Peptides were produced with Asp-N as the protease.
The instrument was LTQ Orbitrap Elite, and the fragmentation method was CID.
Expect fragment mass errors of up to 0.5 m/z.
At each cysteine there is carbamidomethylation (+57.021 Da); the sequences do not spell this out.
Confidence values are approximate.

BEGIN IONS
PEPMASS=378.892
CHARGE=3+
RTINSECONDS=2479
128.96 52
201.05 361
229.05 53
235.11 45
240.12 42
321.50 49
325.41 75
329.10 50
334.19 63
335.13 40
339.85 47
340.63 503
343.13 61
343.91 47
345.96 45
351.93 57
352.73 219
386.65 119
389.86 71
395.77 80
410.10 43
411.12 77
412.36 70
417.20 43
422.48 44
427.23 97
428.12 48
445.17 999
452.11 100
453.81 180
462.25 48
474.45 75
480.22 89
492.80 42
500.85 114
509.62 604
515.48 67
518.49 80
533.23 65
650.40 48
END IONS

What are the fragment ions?
a2 (201.05); b2 (229.05); a3 (329.10); y9+++ (340.63); y7++ (389.86); y8++ (453.81); y4-H2O (462.25); y4 (480.22); b9++ (509.62); y6 (650.40)

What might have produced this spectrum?
DLQKAVKPHV - 99%

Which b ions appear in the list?
b2 and b9.

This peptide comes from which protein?
Probable DNA-directed RNA polymerase I subunit RPA2 (rpa2, Q9P7X8), residues 24 to 33.